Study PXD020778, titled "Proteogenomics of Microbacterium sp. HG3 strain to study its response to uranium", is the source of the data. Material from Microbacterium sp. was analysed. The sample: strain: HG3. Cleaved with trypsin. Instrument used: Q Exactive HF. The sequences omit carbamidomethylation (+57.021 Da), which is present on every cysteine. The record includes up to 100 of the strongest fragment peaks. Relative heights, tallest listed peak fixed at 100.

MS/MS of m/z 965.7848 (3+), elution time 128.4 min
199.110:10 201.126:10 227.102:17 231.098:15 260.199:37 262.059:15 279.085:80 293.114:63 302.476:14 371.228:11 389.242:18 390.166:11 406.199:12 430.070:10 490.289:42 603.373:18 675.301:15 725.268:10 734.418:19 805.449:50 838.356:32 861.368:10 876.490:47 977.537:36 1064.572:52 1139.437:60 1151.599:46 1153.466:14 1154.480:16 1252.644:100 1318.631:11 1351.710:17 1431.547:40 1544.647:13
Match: MM[+15.9949]PEYGLDGEYELVTSSTAAMLTELK
Est. probability: 65%
Could also be: M[+15.9949]MPEYGLDGEYELVTSSTAAMLTELK 30%
Identified fragments under the best match: 260.199 y2, 389.242 y3, 490.289 y4, 603.373 y5, 734.418 y6, 805.449 y7, 876.490 y8, 977.537 y9, 1064.572 y10, 1151.599 y11, 1252.644 y12, 1351.710 y13, 279.085 b2, 725.268 b6, 838.356 b7, 1139.437 b10, 1431.547 b12, 1544.647 b13, 371.228 y3-H2O, 199.110 internal PE-CO, 201.126 internal VT, 227.102 internal PE, 231.098 internal TE, 293.114 internal EY, 390.166 internal PEY, 406.199 internal YEL, 675.301 internal PEYGLD